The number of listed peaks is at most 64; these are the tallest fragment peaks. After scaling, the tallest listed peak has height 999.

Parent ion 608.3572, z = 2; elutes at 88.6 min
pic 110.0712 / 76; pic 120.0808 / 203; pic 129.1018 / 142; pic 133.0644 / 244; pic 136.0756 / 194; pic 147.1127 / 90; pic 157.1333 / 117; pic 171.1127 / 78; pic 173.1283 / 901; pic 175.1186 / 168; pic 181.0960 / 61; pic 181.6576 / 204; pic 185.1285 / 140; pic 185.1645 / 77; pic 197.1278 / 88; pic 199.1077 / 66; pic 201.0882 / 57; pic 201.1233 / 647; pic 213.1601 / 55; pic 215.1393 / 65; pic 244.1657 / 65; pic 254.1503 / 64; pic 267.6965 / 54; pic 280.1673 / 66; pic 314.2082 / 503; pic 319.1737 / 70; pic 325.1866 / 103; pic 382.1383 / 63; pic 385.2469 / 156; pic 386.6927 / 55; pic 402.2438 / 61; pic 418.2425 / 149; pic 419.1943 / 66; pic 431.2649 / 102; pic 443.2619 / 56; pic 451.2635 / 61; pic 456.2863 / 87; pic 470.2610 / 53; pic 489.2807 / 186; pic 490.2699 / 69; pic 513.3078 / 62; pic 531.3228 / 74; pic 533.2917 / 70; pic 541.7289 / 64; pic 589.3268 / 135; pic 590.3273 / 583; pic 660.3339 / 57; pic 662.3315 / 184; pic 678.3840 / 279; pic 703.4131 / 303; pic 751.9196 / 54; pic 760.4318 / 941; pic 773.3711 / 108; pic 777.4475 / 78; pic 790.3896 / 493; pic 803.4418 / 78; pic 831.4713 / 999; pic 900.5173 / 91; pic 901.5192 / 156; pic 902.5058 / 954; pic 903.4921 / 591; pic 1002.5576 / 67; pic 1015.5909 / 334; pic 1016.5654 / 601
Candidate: SLLAAGITAVSGR - 99%
Formula: C52H94N16O17
Precursor mass error: +1.3 ppm
Backbone bonds with an ion: 10 of 12
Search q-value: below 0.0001
Source protein: Glutamate 5-kinase (proB, P9WHU9)
Assigned peaks:
pic 110.0712 / 76 unknown; pic 120.0808 / 203 unknown; pic 129.1018 / 142 unknown; pic 133.0644 / 244 unknown; pic 136.0756 / 194 unknown; pic 147.1127 / 90 unknown; pic 157.1333 / 117 internal LA-28; pic 171.1127 / 78 internal GI; pic 173.1283 / 901 a2; pic 175.1186 / 168 y1; pic 181.0960 / 61 unknown; pic 181.6576 / 204 unknown; pic 185.1285 / 140 internal LA; pic 185.1645 / 77 unknown; pic 197.1278 / 88 internal IT-18; pic 199.1077 / 66 unknown; pic 201.0882 / 57 unknown; pic 201.1233 / 647 b2; pic 213.1601 / 55 unknown; pic 215.1393 / 65 internal IT; pic 244.1657 / 65 unknown; pic 254.1503 / 64 unknown; pic 267.6965 / 54 unknown; pic 280.1673 / 66 unknown; pic 314.2082 / 503 b3; pic 319.1737 / 70 y3; pic 325.1866 / 103 unknown; pic 382.1383 / 63 unknown; pic 385.2469 / 156 b4; pic 386.6927 / 55 unknown; pic 402.2438 / 61 unknown; pic 418.2425 / 149 y4; pic 419.1943 / 66 unknown; pic 431.2649 / 102 unknown; pic 443.2619 / 56 unknown; pic 451.2635 / 61 unknown; pic 456.2863 / 87 b5; pic 470.2610 / 53 unknown; pic 489.2807 / 186 y5; pic 490.2699 / 69 unknown; pic 513.3078 / 62 b6; pic 531.3228 / 74 unknown; pic 533.2917 / 70 unknown; pic 541.7289 / 64 unknown; pic 589.3268 / 135 unknown; pic 590.3273 / 583 y6; pic 660.3339 / 57 unknown; pic 662.3315 / 184 unknown; pic 678.3840 / 279 unknown; pic 703.4131 / 303 y7; pic 751.9196 / 54 unknown; pic 760.4318 / 941 y8; pic 773.3711 / 108 unknown; pic 777.4475 / 78 unknown; pic 790.3896 / 493 unknown; pic 803.4418 / 78 unknown; pic 831.4713 / 999 y9; pic 900.5173 / 91 unknown; pic 901.5192 / 156 unknown; pic 902.5058 / 954 y10; pic 903.4921 / 591 unknown; pic 1002.5576 / 67 unknown; pic 1015.5909 / 334 y11; pic 1016.5654 / 601 unknown
Apparently also in the isolation window: TVLIQEMINR (2+, m/z 608.84): 533.2917 = y4; 662.3315 = y5; 790.3896 = y6; 1016.5654 = y8

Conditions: Source organism: Mycobacterium tuberculosis H37Rv. Cleavage enzyme: trypsin. The mass spectrometer used for acquisition was Orbitrap Eclipse.